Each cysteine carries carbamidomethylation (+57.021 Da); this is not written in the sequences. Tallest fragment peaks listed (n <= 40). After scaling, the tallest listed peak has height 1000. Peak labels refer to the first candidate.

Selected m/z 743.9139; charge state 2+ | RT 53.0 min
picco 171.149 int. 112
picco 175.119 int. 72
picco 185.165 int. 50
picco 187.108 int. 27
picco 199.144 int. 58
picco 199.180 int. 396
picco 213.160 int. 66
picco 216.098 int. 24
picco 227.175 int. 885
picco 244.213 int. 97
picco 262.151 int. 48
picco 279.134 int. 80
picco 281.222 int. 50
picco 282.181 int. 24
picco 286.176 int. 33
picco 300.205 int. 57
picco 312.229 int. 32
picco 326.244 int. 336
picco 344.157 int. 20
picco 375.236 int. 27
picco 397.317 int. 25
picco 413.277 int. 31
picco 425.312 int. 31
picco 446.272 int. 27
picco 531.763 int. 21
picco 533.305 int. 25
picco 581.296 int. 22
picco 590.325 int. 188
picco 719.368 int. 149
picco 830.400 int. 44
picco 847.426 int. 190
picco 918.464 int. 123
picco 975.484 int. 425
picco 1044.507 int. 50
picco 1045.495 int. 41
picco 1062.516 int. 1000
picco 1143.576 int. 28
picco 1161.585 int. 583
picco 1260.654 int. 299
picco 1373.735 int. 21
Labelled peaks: 175.119: y1 +R, 262.151: y2 +S, 375.236: y3 +L, 446.272: y4 +A, 533.305: y5 +S, 590.325: y6 +G, 719.368: y7 +E, 847.426: y8 +Q, 918.464: y9 +A, 975.484: y10 +G, 1062.516: y11 +S, 531.763: y11^2, 1161.585: y12 +V, 581.296: y12^2, 1260.654: y13 +V, 1373.735: y14 +L, 227.175: b2 +IL, 326.244: b3 +V, 425.312: b4 +V, 830.400: y8-NH3, 1044.507: y11-H2O, 1045.495: y11-NH3, 1143.576: y12-H2O, 199.180: a2, 397.317: a4, 171.149: int. VV-CO, 185.165: int. LV-CO, 187.108: int. VS, 199.144: int. VV, 213.160: int. LV, 216.098: int. SGA, 286.176: int. VVS, 312.229: int. LVV, 344.157: int. SGAQ
ID: ILVVSGAQEGSALSR
Estimated confidence: near certain, 99%
PTMs: none; Chemical formula: C63H111N19O22; Theoretical neutral mass: 1485.8151 Da; Precursor mass error: -1.2 ppm; Intensity explained: 94%; Cleavages seen: 14 of 14; Species: Entamoeba histolytica; Neutral mass: 1485.813 Da

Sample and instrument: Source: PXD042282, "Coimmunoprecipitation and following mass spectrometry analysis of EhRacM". Species sampled: Entamoeba histolytica HM-1:IMSS. Conditions of this sample: strain: HM-1:IMSS; material: trophozoites; genotype: empty vector (pEhEx-HA mock); treatment: DSP crosslinking; medium: BIS medium; extract: anti-HA co-immunoprecipitation eluate. Protease: trypsin. What were the spectra measured on? Orbitrap Fusion Lumos.